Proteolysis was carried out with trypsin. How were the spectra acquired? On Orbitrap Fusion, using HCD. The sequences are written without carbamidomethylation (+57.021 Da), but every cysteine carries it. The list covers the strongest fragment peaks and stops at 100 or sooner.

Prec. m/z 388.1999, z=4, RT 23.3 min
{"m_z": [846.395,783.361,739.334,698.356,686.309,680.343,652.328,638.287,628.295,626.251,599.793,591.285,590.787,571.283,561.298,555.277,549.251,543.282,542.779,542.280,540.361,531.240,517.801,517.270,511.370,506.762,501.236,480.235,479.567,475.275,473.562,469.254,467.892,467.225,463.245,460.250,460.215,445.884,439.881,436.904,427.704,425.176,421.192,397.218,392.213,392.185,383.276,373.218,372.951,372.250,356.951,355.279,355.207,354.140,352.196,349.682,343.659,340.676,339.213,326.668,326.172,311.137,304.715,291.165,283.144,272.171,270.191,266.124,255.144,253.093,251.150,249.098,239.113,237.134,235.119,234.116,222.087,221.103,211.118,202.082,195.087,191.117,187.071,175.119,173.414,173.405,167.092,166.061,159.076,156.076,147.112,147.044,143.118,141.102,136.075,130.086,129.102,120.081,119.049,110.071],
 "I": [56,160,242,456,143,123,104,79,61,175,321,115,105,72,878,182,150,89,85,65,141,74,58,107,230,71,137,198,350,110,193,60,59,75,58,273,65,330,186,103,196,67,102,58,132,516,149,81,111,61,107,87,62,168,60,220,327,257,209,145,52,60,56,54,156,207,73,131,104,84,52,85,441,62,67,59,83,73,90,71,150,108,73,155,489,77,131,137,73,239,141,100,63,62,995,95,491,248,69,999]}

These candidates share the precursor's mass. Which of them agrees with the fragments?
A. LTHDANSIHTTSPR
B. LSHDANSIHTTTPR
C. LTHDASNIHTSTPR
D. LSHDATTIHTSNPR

The answer is C, LTHDASNIHTSTPR.

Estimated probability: 0.99
Explained peaks:
110.071,immonium H
561.298,y5
698.356,y6
479.567,y13^3+
445.884,y12^3+
599.793,y11^2+
460.250,y4
340.676,y6-H2O^2+
739.334,b7
349.682,y6^2+
272.171,y2
354.140,internal THD
175.119,y1
680.343,y6-H2O
591.285,y11-NH3^2+
590.787,y11-H2O^2+
255.144,y2-NH3
543.282,y5-H2O
542.779,y10^2+ iso1
373.218,y3
467.225,b4
506.762,y9^2+
425.176,internal THDA
542.280,y10^2+
355.207,y3-H2O
352.196,b3
234.116,b4^2+
463.245,y8^2+
397.218,y7-H2O^2+
Probable second peptide in the scan: RLLKPYTGSK, charge 3, m/z 388.24; its peaks: y1 147.112, b2 270.191, y3 291.165, b3 383.276, y4 392.213, b4 511.370, y5 555.277, y6 652.328